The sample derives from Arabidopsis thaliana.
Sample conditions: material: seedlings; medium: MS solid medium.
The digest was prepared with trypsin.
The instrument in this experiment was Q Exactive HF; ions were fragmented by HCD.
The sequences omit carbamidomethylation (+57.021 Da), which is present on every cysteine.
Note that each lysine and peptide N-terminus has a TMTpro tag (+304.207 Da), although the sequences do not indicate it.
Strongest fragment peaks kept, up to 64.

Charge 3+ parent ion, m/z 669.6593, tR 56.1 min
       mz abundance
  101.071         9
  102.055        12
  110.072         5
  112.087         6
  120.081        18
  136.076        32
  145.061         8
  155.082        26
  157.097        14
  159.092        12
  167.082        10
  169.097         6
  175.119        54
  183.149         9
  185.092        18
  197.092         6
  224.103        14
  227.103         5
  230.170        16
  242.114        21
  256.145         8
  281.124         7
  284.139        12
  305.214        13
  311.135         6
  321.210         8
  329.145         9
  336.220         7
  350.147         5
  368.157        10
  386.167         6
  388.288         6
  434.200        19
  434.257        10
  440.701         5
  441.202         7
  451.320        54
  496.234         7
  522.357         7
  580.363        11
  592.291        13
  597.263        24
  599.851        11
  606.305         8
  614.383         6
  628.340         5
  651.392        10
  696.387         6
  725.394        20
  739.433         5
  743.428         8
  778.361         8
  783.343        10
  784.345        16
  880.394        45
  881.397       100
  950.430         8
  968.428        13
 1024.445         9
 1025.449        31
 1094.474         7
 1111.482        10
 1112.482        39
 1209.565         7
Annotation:
175.119	y1+
628.340	y6+
725.394	y7+
592.291	b3+
778.361	b4+
112.087	imm(R-NH3)
159.092	imm(W)
305.214	tag ion
Proposed sequence: DGDWSCASVPPAVADR (0.90)
Mods: only the fixed ones | Monoisotopic mass: 2005.9488 Da | Precursor mass error: +3.6 ppm | Matched intensity: 14% | Cleavages seen: 5 of 15 | Organism: Arabidopsis thaliana | Residues whose order the peaks leave open: D1-D3, S5-V9, P11-D15